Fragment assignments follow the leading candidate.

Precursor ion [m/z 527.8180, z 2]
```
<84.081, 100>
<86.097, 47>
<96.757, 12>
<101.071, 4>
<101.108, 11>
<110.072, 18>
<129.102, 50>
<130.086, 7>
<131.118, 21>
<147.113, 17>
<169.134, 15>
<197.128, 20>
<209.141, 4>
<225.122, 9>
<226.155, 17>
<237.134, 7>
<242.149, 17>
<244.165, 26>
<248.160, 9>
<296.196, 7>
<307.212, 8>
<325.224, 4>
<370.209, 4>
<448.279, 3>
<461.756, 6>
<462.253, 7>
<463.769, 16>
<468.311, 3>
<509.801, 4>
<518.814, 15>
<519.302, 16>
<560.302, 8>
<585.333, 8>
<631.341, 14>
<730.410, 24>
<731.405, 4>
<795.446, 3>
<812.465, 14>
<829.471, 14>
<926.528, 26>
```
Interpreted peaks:
- 84.081: immonium K-17
- 129.102: y1-18
- 926.528: y10
- 244.165: y2
- 730.410: y8
- 226.155: b2
- 242.149: int VAA
- 147.113: y1
- 463.769: y10(2+)
- 519.302: precursor-17(2+)
- 518.814: precursor-18(2+)
- 631.341: y7
- 829.471: y9
- 101.108: a1
- 307.212: b3-18
- 560.302: y6
- 296.196: int PVV
- 130.086: y1-17
- 325.224: b3
Best candidate: KPVVAASASPK - 0.99
Modifications: none
Elemental formula: C47H83N13O14
Precursor mass error: +3.0 ppm
Backbone bonds with an ion: 7 of 10
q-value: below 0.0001
Protein match: DUF1279 domain-containing protein (TRIADDRAFT_30605, B3S7G3)
Location: 135-145
Residues whose order the peaks leave open: A6-S9

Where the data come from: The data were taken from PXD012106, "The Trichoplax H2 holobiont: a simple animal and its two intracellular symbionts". Species: Trichoplax sp. H2. Experimental condition: material: whole animals. Enzymatic digestion was performed using trypsin. MS2 spectra: HCD, acquired on Q Exactive.